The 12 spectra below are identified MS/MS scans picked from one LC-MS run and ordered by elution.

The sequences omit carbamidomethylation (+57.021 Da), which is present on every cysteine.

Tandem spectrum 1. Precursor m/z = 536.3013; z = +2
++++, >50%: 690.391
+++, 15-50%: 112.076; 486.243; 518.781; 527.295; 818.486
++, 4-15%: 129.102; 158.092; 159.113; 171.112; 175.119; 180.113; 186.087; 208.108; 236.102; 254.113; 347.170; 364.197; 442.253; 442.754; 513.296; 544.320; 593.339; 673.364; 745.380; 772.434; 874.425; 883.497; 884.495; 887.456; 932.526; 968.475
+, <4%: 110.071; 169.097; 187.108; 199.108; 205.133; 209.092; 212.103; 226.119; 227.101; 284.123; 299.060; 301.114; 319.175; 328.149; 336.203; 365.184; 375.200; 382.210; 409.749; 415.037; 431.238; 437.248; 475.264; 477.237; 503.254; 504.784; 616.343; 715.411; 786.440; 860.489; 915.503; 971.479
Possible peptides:
#1 [+42.0106]-PNKPGVYVR, 0.99
Mass error: +0.7 ppm; Intensity explained: 50%; Stretches of unproven order: G5-V6, Y7-V8
Explained peaks:
| m/z | ion |
|---|---|
| 175.119 | y1+ |
| 437.248 | y3+ |
| 593.339 | y5+ |
| 690.391 | y6+ |
| 818.486 | y7+ |
| 409.749 | y7++ |
| 932.526 | y8+ |
| 254.113 | b2+ |
| 382.210 | b3+ |
| 158.092 | y1-NH3+ |
| 673.364 | y6-NH3+ |
| 915.503 | y8-NH3+ |
| 236.102 | b2-H2O+ |
| 364.197 | b3-H2O+ |
| 365.184 | b3-NH3+ |
| 112.076 | a1+ |
| 226.119 | a2+ |
| 527.295 | precursor-H2O++ |
Probably mixed in: NADVELQQR (2+, m/z 536.77): b2+ 186.087, b3+ 301.114, y3+ 431.238, y4+ 544.320, y6+ 772.434, y7+ 887.456

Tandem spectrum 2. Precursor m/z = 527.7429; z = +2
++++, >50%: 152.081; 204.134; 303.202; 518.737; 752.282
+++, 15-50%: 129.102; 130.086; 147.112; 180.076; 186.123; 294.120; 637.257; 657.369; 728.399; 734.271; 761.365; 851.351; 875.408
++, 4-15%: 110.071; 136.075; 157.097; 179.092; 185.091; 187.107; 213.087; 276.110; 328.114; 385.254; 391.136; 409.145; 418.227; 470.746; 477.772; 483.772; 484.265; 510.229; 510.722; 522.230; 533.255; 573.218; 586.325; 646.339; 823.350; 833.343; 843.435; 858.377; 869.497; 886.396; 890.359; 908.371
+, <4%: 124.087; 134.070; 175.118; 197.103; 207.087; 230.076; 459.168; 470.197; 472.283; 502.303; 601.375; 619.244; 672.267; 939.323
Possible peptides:
#1 [+42.0106]-HNDLDDVGK, 0.99
Mass error: -1.4 ppm; Intensity explained: 80%; Stretches of unproven order: none
Explained peaks:
| m/z | ion |
|---|---|
| 147.112 | y1+ |
| 204.134 | y2+ |
| 303.202 | y3+ |
| 418.227 | y4+ |
| 533.255 | y5+ |
| 646.339 | y6+ |
| 761.365 | y7+ |
| 875.408 | y8+ |
| 180.076 | b1+ |
| 294.120 | b2+ |
| 409.145 | b3+ |
| 522.230 | b4+ |
| 637.257 | b5+ |
| 752.282 | b6+ |
| 851.351 | b7+ |
| 908.371 | b8+ |
| 129.102 | y1-H2O+ |
| 130.086 | y1-NH3+ |
| 186.123 | y2-H2O+ |
| 187.107 | y2-NH3+ |
| 858.377 | y8-NH3+ |
| 276.110 | b2-H2O+ |
| 391.136 | b3-H2O+ |
| 619.244 | b5-H2O+ |
| 734.271 | b6-H2O+ |
| 833.343 | b7-H2O+ |
| 890.359 | b8-H2O+ |
| 152.081 | a1+ |
| 823.350 | a7+ |
| 518.737 | precursor-H2O++ |
| 157.097 | internal VG |
| 230.076 | internal ND |
| 459.168 | internal DLDD |
| 110.071 | immonium H |

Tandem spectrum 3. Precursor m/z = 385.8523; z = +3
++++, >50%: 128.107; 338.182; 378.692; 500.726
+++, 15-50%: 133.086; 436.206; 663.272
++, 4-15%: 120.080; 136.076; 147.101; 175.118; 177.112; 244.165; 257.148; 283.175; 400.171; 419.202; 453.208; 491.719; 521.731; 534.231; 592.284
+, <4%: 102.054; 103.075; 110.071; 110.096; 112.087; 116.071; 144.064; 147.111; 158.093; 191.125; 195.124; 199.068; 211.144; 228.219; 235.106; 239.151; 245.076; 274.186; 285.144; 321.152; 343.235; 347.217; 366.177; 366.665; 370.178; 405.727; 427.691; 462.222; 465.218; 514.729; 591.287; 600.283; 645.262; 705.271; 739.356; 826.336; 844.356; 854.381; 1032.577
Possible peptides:
#1 [+42.0106]-LEDFRDYR, 0.99
Mass error: -0.5 ppm; Intensity explained: 76%; Stretches of unproven order: F4-R5
Explained peaks:
| m/z | ion |
|---|---|
| 175.118 | y1+ |
| 338.182 | y2+ |
| 453.208 | y3+ |
| 378.692 | y5++ |
| 436.206 | y6++ |
| 500.726 | y7++ |
| 285.144 | b2+ |
| 400.171 | b3+ |
| 158.093 | y1-NH3+ |
| 321.152 | y2-NH3+ |
| 592.284 | y4-NH3+ |
| 739.356 | y5-NH3+ |
| 370.178 | y5-NH3++ |
| 854.381 | y6-NH3+ |
| 427.691 | y6-NH3++ |
| 491.719 | y7-H2O++ |
| 128.107 | a1+ |
| 257.148 | a2+ |
| 245.076 | internal ED |
| 419.202 | internal DFR |
| 534.231 | internal DFRD |
| 102.054 | immonium E |
| 112.087 | immonium R-NH3 |
| 120.080 | immonium F |
| 136.076 | immonium Y |

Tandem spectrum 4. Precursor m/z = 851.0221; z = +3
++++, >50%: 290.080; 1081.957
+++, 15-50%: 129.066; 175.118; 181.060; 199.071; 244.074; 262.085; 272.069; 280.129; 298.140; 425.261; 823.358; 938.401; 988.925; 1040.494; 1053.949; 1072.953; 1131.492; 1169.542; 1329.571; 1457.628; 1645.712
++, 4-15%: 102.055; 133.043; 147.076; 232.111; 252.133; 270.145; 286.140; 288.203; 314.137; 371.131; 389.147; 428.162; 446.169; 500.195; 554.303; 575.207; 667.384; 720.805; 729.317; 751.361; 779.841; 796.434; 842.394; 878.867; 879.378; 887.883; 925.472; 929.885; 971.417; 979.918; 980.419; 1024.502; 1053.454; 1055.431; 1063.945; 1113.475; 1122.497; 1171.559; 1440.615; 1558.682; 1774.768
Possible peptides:
#1 [+42.0106]-SCVGETTESTQCEDEELEHLR, 0.99
Mass error: -1.6 ppm; Intensity explained: 77%; Stretches of unproven order: S1-C2
Explained peaks:
| m/z | ion |
|---|---|
| 175.118 | y1+ |
| 288.203 | y2+ |
| 425.261 | y3+ |
| 554.303 | y4+ |
| 667.384 | y5+ |
| 796.434 | y6+ |
| 925.472 | y7+ |
| 1040.494 | y8+ |
| 1169.542 | y9+ |
| 1329.571 | y10+ |
| 1457.628 | y11+ |
| 729.317 | y11++ |
| 1558.682 | y12+ |
| 779.841 | y12++ |
| 1645.712 | y13+ |
| 823.358 | y13++ |
| 1774.768 | y14+ |
| 887.883 | y14++ |
| 938.401 | y15++ |
| 988.925 | y16++ |
| 1053.454 | y17++ |
| 1081.957 | y18++ |
| 1131.492 | y19++ |
| 290.080 | b2+ |
| 389.147 | b3+ |
| 446.169 | b4+ |
| 575.207 | b5+ |
| 1440.615 | y11-NH3+ |
| 720.805 | y11-NH3++ |
| 878.867 | y14-H2O++ |
| 929.885 | y15-NH3++ |
| 979.918 | y16-H2O++ |
| 980.419 | y16-NH3++ |
| 1072.953 | y18-H2O++ |
| 1122.497 | y19-H2O++ |
| 272.069 | b2-H2O+ |
| 428.162 | b4-H2O+ |
| 102.055 | a1+ |
| 262.085 | a2+ |
| 286.140 | internal VGE |
| 133.043 | immonium C(cam) |
| 1053.949 | y17++ iso1 |

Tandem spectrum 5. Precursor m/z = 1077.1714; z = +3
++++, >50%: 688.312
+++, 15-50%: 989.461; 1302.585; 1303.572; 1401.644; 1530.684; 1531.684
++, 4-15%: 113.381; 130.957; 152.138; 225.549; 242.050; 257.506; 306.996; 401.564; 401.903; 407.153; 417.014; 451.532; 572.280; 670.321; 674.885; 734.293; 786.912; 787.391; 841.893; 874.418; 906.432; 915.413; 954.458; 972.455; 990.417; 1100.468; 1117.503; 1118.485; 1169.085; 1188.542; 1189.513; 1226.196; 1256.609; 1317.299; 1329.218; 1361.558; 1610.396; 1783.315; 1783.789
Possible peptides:
#1 QKQEEESLGQVTDQVEVNAQN[+0.9840]SVPDEEAK, 0.85
Mass error: +0.5 ppm; Intensity explained: 59%; Stretches of unproven order: Q1-L8, G9-V11, T12-V15, P24-K29
Explained peaks:
| m/z | ion |
|---|---|
| 688.312 | y6+ |
| 787.391 | y7+ |
| 874.418 | y8+ |
| 989.461 | y9+ |
| 1117.503 | y10+ |
| 1188.542 | y11+ |
| 1302.585 | y12+ |
| 1401.644 | y13+ |
| 1530.684 | y14+ |
| 972.455 | b8+ |
| 1256.609 | b11+ |
| 1100.468 | y10-NH3+ |
| 954.458 | b8-H2O+ |
| 670.321 | b12-H2O++ |
| 841.893 | b15-NH3++ |
| 906.432 | b16-NH3++ |
| 1531.684 | y14+ iso1 |

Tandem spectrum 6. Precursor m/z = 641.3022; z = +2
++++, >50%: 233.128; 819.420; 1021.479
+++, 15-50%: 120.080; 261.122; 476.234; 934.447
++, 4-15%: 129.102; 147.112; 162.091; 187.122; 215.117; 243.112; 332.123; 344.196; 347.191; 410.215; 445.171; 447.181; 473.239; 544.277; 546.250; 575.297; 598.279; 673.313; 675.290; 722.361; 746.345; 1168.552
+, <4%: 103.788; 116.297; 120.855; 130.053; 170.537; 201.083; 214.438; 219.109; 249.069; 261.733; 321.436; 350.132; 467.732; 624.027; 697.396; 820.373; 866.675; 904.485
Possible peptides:
#1 [+42.0106]-AFSDPFVEAEK, 0.99
Mass error: -2.1 ppm; Intensity explained: 83%; Stretches of unproven order: P5-F6, A9-E10
Explained peaks:
| m/z | ion |
|---|---|
| 147.112 | y1+ |
| 347.191 | y3+ |
| 476.234 | y4+ |
| 575.297 | y5+ |
| 819.420 | y7+ |
| 410.215 | y7++ |
| 934.447 | y8+ |
| 467.732 | y8++ |
| 1021.479 | y9+ |
| 1168.552 | y10+ |
| 261.122 | b2+ |
| 129.102 | y1-H2O+ |
| 243.112 | b2-H2O+ |
| 445.171 | b4-H2O+ |
| 233.128 | a2+ |
| 332.123 | internal FSD-H2O |
| 344.196 | internal PFV |
| 350.132 | internal FSD |
| 473.239 | internal PFVE |
| 544.277 | internal PFVEA |
| 673.313 | internal PFVEAE |
| 120.080 | immonium F |

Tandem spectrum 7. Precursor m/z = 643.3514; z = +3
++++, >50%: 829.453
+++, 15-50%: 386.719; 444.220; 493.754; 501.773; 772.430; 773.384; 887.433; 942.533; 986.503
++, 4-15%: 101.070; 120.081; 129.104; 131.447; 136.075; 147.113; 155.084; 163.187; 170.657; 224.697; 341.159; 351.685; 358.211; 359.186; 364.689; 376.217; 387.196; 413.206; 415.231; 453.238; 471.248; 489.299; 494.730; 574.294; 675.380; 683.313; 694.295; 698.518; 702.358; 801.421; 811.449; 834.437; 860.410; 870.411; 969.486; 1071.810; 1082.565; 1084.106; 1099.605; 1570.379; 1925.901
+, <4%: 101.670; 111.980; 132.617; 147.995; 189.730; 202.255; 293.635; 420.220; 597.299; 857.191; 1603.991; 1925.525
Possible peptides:
#1 [+42.0106]-KQFGAQANVIGPWIQTK, 0.99
Mass error: +0.4 ppm; Intensity explained: 72%; Stretches of unproven order: K1-A5, Q15-T16
Explained peaks:
| m/z | ion |
|---|---|
| 147.113 | y1+ |
| 376.217 | y3+ |
| 489.299 | y4+ |
| 675.380 | y5+ |
| 772.430 | y6+ |
| 386.719 | y6++ |
| 829.453 | y7+ |
| 415.231 | y7++ |
| 942.533 | y8+ |
| 574.294 | b5+ |
| 702.358 | b6+ |
| 351.685 | b6++ |
| 773.384 | b7+ |
| 387.196 | b7++ |
| 887.433 | b8+ |
| 444.220 | b8++ |
| 986.503 | b9+ |
| 493.754 | b9++ |
| 358.211 | y3-H2O+ |
| 359.186 | y3-NH3+ |
| 811.449 | y7-H2O+ |
| 870.411 | b8-NH3+ |
| 969.486 | b9-NH3+ |
| 1082.565 | b10-NH3+ |
| 341.159 | internal GPW |
| 101.070 | immonium Q |
| 120.081 | immonium F |

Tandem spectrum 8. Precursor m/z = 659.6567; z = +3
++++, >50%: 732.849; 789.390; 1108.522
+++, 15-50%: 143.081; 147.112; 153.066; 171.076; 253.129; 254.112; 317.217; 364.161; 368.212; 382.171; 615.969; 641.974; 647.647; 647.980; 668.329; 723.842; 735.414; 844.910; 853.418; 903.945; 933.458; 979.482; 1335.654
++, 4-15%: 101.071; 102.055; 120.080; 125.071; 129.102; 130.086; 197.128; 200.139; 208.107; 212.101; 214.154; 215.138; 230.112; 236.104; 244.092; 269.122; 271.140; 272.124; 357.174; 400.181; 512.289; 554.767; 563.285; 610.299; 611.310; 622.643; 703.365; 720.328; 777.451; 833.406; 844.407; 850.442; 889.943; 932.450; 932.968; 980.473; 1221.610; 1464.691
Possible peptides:
#1 [+42.0106]-AGTQIENIEEDFRDGLK, 0.99
Mass error: -0.2 ppm; Intensity explained: 70%; Stretches of unproven order: F12-D14, G15-L16
Explained peaks:
| m/z | ion |
|---|---|
| 147.112 | y1+ |
| 317.217 | y3+ |
| 735.414 | y6+ |
| 368.212 | y6++ |
| 850.442 | y7+ |
| 979.482 | y8+ |
| 1108.522 | y9+ |
| 554.767 | y9++ |
| 1221.610 | y10+ |
| 611.310 | y10++ |
| 1335.654 | y11+ |
| 668.329 | y11++ |
| 1464.691 | y12+ |
| 732.849 | y12++ |
| 789.390 | y13++ |
| 853.418 | y14++ |
| 903.945 | y15++ |
| 932.450 | y16++ |
| 171.076 | b2+ |
| 272.124 | b3+ |
| 400.181 | b4+ |
| 129.102 | y1-H2O+ |
| 130.086 | y1-NH3+ |
| 833.406 | y7-NH3+ |
| 723.842 | y12-H2O++ |
| 844.407 | y14-H2O++ |
| 844.910 | y14-NH3++ |
| 153.066 | b2-H2O+ |
| 254.112 | b3-H2O+ |
| 382.171 | b4-H2O+ |
| 980.473 | b9-H2O+ |
| 143.081 | a2+ |
| 212.101 | internal TQ-H2O |
| 230.112 | internal TQ |
| 244.092 | internal EN |
| 357.174 | internal IEN |
| 101.071 | immonium Q |
| 102.055 | immonium E |
| 120.080 | immonium F |

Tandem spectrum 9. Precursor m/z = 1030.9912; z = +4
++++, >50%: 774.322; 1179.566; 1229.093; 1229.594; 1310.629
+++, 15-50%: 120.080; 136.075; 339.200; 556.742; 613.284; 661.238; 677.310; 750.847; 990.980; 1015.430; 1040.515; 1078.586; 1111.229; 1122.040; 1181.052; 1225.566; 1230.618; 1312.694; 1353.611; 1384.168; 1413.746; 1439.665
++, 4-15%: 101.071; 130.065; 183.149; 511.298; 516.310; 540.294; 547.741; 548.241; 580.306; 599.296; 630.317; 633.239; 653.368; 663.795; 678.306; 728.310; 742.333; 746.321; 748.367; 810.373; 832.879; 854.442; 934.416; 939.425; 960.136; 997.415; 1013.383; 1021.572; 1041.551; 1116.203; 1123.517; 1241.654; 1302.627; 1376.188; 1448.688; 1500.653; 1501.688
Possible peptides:
#1 YDNMHIPGSPLQFYVDYVNCGHVTAYGPGLTHGVVNK via the M+1 peak, 0.90
Intensity explained: 78%; Stretches of unproven order: Y1-H5, P7-S9, N19-V23, P28-T31, G33-K37
Explained peaks:
| m/z | ion |
|---|---|
| 516.310 | y5+ |
| 653.368 | y6+ |
| 1021.572 | y10+ |
| 511.298 | y10++ |
| 1078.586 | y11+ |
| 1241.654 | y12+ |
| 1312.694 | y13+ |
| 1413.746 | y14+ |
| 990.980 | y19++ |
| 1040.515 | y20++ |
| 1122.040 | y21++ |
| 748.367 | y21+++ |
| 1179.566 | y22++ |
| 1229.093 | y23++ |
| 1310.629 | y24++ |
| 1384.168 | y25++ |
| 1116.203 | y31+++ |
| 661.238 | b5+ |
| 774.322 | b6+ |
| 1015.430 | b9+ |
| 556.742 | b10++ |
| 1225.566 | b11+ |
| 613.284 | b11++ |
| 1353.611 | b12+ |
| 677.310 | b12++ |
| 750.847 | b13++ |
| 939.425 | b16++ |
| 1439.665 | y26-NH3++ |
| 997.415 | b9-H2O+ |
| 547.741 | b10-H2O++ |
| 742.333 | b13-NH3++ |
| 633.239 | a5+ |
| 746.321 | a6+ |
| 339.200 | internal PLQ |
| 580.306 | internal PGSPLQ |
| 101.071 | immonium Q |
| 120.080 | immonium F |
| 136.075 | immonium Y |
| 548.241 | b10-H2O++ iso1 |
| 1229.594 | y23++ iso1 |

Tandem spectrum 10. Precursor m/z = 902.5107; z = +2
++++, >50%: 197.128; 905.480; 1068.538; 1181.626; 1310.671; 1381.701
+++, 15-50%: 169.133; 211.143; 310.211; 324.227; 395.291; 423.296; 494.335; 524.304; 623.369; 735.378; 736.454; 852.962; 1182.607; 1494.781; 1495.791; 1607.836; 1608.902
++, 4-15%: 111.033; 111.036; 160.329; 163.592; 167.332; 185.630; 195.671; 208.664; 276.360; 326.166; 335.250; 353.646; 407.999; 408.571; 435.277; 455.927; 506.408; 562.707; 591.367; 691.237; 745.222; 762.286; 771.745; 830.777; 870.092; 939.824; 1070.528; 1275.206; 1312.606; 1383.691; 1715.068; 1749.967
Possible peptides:
#1 VPLLAEIYGIEGNIFR, 0.90
Mass error: +7.6 ppm; Intensity explained: 70%; Stretches of unproven order: G9-I10, E11-N13, I14-R16
Explained peaks:
| m/z | ion |
|---|---|
| 435.277 | y3+ |
| 735.378 | y6+ |
| 905.480 | y8+ |
| 1068.538 | y9+ |
| 1181.626 | y10+ |
| 1310.671 | y11+ |
| 1381.701 | y12+ |
| 1494.781 | y13+ |
| 852.962 | y15++ |
| 197.128 | b2+ |
| 310.211 | b3+ |
| 423.296 | b4+ |
| 494.335 | b5+ |
| 623.369 | b6+ |
| 736.454 | b7+ |
| 169.133 | a2+ |
| 211.143 | internal PL |
| 324.227 | internal PLL |
| 524.304 | internal PLLAE |
| 1495.791 | y13+ iso1 |

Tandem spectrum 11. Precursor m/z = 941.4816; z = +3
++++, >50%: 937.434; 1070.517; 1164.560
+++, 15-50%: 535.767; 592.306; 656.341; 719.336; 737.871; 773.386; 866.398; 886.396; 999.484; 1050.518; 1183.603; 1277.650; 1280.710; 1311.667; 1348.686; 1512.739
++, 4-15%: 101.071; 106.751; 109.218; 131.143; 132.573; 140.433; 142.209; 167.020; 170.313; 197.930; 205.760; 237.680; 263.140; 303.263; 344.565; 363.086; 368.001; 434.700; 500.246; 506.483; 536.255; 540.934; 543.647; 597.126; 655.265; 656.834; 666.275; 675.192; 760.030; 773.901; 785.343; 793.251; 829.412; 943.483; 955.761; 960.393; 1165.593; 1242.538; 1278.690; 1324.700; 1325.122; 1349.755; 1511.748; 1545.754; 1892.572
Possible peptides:
#1 HLSTGTMTGLAIQYALNIAFSEAEGAR, 0.90
Mass error: +5.7 ppm; Intensity explained: 65%; Stretches of unproven order: H1-G9, S21-R27
Explained peaks:
| m/z | ion |
|---|---|
| 719.336 | y7+ |
| 866.398 | y8+ |
| 937.434 | y9+ |
| 1050.518 | y10+ |
| 1164.560 | y11+ |
| 1277.650 | y12+ |
| 1348.686 | y13+ |
| 1511.748 | y14+ |
| 886.396 | b9+ |
| 999.484 | b10+ |
| 500.246 | b10++ |
| 1070.517 | b11+ |
| 535.767 | b11++ |
| 1183.603 | b12+ |
| 592.306 | b12++ |
| 1311.667 | b13+ |
| 656.341 | b13++ |
| 737.871 | b14++ |
| 1545.754 | b15+ |
| 773.386 | b15++ |
| 943.483 | b18++ |
| 434.700 | b9-H2O++ |
| 1165.593 | b12-H2O+ |
| 101.071 | immonium Q |
| 1512.739 | y14+ iso1 |

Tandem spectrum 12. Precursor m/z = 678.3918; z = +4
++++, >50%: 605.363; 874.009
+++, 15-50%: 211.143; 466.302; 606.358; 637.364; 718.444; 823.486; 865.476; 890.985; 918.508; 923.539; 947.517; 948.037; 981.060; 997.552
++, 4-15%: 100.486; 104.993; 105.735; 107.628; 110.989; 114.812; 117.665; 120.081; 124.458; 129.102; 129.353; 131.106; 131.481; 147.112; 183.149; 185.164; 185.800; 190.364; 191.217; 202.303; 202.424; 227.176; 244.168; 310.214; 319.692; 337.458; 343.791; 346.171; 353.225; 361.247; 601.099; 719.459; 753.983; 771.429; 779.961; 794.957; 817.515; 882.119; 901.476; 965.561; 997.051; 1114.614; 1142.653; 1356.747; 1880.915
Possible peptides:
#1 PLVGVNGLDVTSLRPFDLVIPFTIK, 0.99
Mass error: -3.3 ppm; Intensity explained: 65%; Stretches of unproven order: P1-L2, G4-V5, N6-G7, L13-D17, P21-F22, T23-I24
Explained peaks:
| m/z | ion |
|---|---|
| 147.112 | y1+ |
| 361.247 | y3+ |
| 605.363 | y5+ |
| 718.444 | y6+ |
| 817.515 | y7+ |
| 779.961 | y13++ |
| 823.486 | y14++ |
| 874.009 | y15++ |
| 923.539 | y16++ |
| 981.060 | y17++ |
| 211.143 | b2+ |
| 310.214 | b3+ |
| 466.302 | b5+ |
| 637.364 | b7+ |
| 865.476 | b9+ |
| 890.985 | b17++ |
| 947.517 | b18++ |
| 997.051 | b19++ |
| 129.102 | y1-H2O+ |
| 1114.614 | y20-NH3++ |
| 183.149 | a2+ |
| 120.081 | immonium F |
| 997.552 | b19++ iso1 |

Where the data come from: Sample origin: Homo sapiens. Digestion protease: trypsin. Method used for fragmentation: HCD.